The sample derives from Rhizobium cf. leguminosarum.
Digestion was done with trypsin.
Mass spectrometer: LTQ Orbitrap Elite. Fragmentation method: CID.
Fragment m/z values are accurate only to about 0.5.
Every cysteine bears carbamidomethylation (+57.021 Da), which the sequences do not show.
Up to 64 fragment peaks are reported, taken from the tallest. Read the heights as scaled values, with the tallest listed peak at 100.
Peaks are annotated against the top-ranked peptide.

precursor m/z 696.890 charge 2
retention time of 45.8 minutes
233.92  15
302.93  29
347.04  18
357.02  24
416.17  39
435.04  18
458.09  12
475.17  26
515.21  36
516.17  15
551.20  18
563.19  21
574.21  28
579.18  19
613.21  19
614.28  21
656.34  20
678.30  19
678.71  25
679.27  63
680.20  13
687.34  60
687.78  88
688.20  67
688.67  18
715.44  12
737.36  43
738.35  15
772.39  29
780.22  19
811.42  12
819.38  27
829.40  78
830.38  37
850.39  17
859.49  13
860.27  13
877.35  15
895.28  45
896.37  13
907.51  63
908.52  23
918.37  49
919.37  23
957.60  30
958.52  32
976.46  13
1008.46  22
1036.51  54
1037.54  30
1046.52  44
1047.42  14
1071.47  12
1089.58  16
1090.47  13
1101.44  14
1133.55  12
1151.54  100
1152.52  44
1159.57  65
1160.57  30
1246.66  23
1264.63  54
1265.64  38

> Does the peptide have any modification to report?
No, none to report.

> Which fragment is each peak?
347.04 y3, 357.02 b3, 475.17 y4, 515.21 a5, 574.21 y5, 656.34 b6, 687.78 parent-H2O(2+), 737.36 y6, 738.35 y6 iso1, 819.38 b7, 850.39 y7, 907.51 y8, 908.52 y8 iso1, 918.37 b8, 919.37 b8 iso1, 1036.51 y9, 1037.54 y9 iso1, 1046.52 b9, 1047.42 b9 iso1, 1133.55 y10-H2O, 1151.54 y10, 1152.52 y10 iso1, 1159.57 b10, 1160.57 b10 iso1, 1246.66 b11, 1264.63 y11, 1265.64 y11 iso1

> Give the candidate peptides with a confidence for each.
KLDEGLYVQISK, very high

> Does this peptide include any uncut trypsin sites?
1: after K1.

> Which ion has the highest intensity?
At m/z 1151.54 the ion is y10, which denotes the last 10 residues (DEGLYVQISK), charge 1+.

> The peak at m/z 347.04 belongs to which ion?
m/z 347.04 = y3; the last 3 residues (ISK), charge 1+.